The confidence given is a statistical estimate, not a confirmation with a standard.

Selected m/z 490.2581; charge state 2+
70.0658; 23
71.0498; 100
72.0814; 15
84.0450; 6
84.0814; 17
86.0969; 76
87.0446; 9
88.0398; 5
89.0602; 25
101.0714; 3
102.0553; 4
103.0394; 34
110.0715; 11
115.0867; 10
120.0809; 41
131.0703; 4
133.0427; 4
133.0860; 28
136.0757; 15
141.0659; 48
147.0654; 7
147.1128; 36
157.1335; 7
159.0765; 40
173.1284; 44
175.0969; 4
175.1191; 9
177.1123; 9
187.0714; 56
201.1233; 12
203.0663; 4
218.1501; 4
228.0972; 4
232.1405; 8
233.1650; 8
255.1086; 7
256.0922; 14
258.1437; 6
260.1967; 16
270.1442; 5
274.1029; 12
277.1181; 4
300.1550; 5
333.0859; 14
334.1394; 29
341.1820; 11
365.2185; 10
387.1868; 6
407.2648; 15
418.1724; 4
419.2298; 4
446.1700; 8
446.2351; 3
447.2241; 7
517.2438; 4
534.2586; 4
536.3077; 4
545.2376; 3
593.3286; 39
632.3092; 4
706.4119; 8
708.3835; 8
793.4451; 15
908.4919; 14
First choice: ADSLGEFIK, 99%
Modified residues: none
Theoretical neutral mass: 978.5022 Da
Mass error: -0.6 ppm
Explained intensity: 45%
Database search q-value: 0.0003
Neutral mass: 978.502 Da
Fragment assignments: 84.0450 Imm-E-H2O | 84.0814 Imm-K-NH3 | 86.0969 Imm-L/I | 88.0398 Imm-D | 102.0553 Imm-E | 120.0809 Imm-F | 147.1128 y1 | 159.0765 a2 | 187.0714 b2 | 256.0922 b3-H2O | 258.1437 SLG internal | 260.1967 y2 | 274.1029 b3 | 300.1550 LGE internal | 334.1394 GEF internal | 387.1868 b4 | 407.2648 y3 | 447.2241 LGEF internal | 536.3077 y4 | 593.3286 y5 | 706.4119 y6 | 793.4451 y7

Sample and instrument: The specimen is from Canis lupus familiaris. Experimental condition: strain: adipose-derived mesenchymal stem cells; material: secretome (conditioned culture medium); health: healthy donor; medium: serum-free DMEM low glucose, 48 h; extract: TCA/deoxycholate protein precipitation, trypsin digest. Protease used: trypsin. MS/MS acquired on Q Exactive Plus.